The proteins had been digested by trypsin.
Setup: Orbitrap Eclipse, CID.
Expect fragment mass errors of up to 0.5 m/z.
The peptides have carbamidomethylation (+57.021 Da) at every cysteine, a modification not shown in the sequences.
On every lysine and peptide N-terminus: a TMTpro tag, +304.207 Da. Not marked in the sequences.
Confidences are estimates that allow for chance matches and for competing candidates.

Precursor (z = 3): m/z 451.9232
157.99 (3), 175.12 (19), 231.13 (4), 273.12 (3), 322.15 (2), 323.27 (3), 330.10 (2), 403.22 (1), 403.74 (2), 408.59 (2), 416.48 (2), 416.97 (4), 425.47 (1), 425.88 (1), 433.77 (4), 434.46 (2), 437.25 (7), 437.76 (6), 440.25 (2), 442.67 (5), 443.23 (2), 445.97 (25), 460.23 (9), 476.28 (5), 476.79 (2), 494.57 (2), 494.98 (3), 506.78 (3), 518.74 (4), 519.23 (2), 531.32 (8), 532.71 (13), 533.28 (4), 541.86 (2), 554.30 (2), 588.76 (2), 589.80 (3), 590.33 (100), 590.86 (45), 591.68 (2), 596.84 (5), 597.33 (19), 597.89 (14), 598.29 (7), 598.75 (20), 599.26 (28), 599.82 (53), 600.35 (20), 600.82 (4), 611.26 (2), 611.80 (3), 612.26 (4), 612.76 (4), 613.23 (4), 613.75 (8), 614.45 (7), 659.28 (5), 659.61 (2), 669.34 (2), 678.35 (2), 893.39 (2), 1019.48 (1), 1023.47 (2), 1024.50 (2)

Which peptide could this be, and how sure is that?
RTGGFAGIDR
Match probability: 0.99

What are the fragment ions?
y1 = 175.12, precursor-H2O^3+ = 445.97, y4 = 460.23, b7^2+ = 476.28, y5 = 531.32, b8^2+ = 532.71, b9^2+ = 590.33, b4-NH3 = 659.28, y6 = 678.35

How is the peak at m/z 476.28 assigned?
At m/z 476.28 the ion is b7^2+, which denotes the first 7 residues (RTGGFAG), charge 2+.